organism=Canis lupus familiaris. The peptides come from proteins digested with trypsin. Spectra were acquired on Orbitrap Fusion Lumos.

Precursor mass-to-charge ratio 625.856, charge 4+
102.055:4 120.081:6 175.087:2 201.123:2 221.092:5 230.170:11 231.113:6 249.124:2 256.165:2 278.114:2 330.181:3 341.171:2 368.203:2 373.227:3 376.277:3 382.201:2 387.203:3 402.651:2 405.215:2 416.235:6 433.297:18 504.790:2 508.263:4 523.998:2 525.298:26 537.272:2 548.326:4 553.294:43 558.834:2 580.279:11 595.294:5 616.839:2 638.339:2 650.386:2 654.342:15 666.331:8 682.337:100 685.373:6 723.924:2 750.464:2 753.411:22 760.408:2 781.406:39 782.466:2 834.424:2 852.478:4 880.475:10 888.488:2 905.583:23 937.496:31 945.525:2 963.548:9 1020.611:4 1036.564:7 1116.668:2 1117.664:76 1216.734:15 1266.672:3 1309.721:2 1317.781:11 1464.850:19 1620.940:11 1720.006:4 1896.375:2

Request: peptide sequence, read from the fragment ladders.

The precursor at m/z 625.856, charge 4+, has a neutral mass of 2499.395 Da.

y series read C-terminus first; origin at water plus a proton (19.018):
y1 376.277: +357.259 = K(+229.16)
y2 433.297: +57.020 = G
y3 548.326: +115.029 = D
y4 905.583: +357.257 = K(+229.16)
y5 1020.611: +115.028 = D
y6 1117.664: +97.053 = P
y7 1216.734: +99.070 = V
y8 1317.781: +101.047 = T
y9 1464.850: +147.069 = F
y ion 1620.940: +156.090 = a gap that could be R, or G + V
y ion 1720.006: +99.066 = V
MH+ minus the last y ion: 780.40 = a gap, left open

b ladder, read from the N-terminal end, beginning with a proton (1.007):
b ion 416.235: +415.228 = a gap that could be W, or A + D, or E + G, after taking off the terminal +229.16
b ion 553.294: +137.059 = H
b ion 682.337: +129.043 = E
b ion 781.406: +99.069 = V
b ion 880.475: +99.069 = V
b ion 937.496: +57.021 = G
b ion 1036.564: +99.068 = V

So far the sequence reads <gap 415.228>HEVVGVFTVPDK[TMT6plex]DGK[TMT6plex], with masses in place of the unread parts.

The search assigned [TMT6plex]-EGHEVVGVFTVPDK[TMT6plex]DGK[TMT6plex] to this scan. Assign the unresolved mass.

415.228 = [TMT6plex]-EG (calculated 415.227)
Its calculated mass is 2499.394 Da, and the precursor gives 2499.395.

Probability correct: 99%
Ions assigned:
mz,ion
376.277,y(1)
433.297,y(2)
548.326,y(3)
905.583,y(4)
1020.611,y(5)
1117.664,y(6)
373.227,y(6)(3+)
1216.734,y(7)
1317.781,y(8)
1464.850,y(9)
782.466,y(10)(2+)
1620.940,y(11)
1720.006,y(12)
416.235,b(2)
553.294,b(3)
682.337,b(4)
781.406,b(5)
880.475,b(6)
937.496,b(7)
1036.564,b(8)
650.386,y(8)-H2O(2+)
723.924,y(9)-H2O(2+)
382.201,b(5)-H2O(2+)
1266.672,b(10)-H2O
525.298,a(3)
654.342,a(4)
753.411,a(5)
852.478,a(6)
201.123,internal TV
231.113,internal FT-H2O
249.124,internal FT
256.165,internal VVG
405.215,internal GVFT
685.373,internal PDK[TMT6plex]D
102.055,Imm-E
120.081,Imm-F
230.170,whole tag